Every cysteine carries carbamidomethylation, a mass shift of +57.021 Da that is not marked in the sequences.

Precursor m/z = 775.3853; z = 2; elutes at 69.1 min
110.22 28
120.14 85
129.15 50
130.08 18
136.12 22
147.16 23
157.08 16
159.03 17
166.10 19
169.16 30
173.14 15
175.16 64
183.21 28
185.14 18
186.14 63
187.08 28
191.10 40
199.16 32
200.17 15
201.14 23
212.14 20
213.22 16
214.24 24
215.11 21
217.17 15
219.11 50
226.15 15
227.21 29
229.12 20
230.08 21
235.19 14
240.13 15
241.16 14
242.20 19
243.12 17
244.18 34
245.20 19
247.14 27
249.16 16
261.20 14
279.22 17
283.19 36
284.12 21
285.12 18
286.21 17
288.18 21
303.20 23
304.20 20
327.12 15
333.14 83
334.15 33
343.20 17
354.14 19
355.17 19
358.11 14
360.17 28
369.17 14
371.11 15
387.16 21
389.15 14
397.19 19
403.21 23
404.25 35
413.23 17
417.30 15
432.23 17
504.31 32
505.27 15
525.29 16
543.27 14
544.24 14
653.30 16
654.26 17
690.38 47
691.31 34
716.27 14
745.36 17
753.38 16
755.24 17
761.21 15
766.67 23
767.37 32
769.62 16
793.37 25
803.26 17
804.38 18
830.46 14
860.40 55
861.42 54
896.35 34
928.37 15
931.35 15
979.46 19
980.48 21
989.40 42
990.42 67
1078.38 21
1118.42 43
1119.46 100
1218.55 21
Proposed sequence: FANVEEGIWTVER
Assignment confidence: 0.99
PTMs: none; Chemical formula: C70H104N18O22; Precursor error: -0.8 ppm; Explained intensity: 27%; Backbone bonds with an ion: 9 of 12; Precursor neutral mass: 1548.756 Da
Identified fragments:
* 157.08 = y1-H2O
* 159.03 = W immonium
* 175.16 = y1
* 191.10 = a2
* 201.14 = b2-H2O
* 219.11 = b2
* 304.20 = y2
* 333.14 = b3
* 403.21 = y3
* 404.25 = a4
* 432.23 = b4
* 504.31 = y4
* 543.27 = b5-H2O
* 544.24 = b5-NH3
* 690.38 = y5
* 766.67 = prec-H2O^2
* 767.37 = prec-NH3^2
* 860.40 = y7 or b8
* 989.40 = y8
* 1118.42 = y9

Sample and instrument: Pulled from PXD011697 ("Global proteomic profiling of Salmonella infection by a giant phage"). Derived from Salmonella phage SPN3US. Conditions of this sample: material: cells; medium: M9CA medium with glucose. Peptides were generated by digestion with trypsin. Recorded on Orbitrap Fusion Lumos. Expect fragment mass errors of up to 0.5 m/z.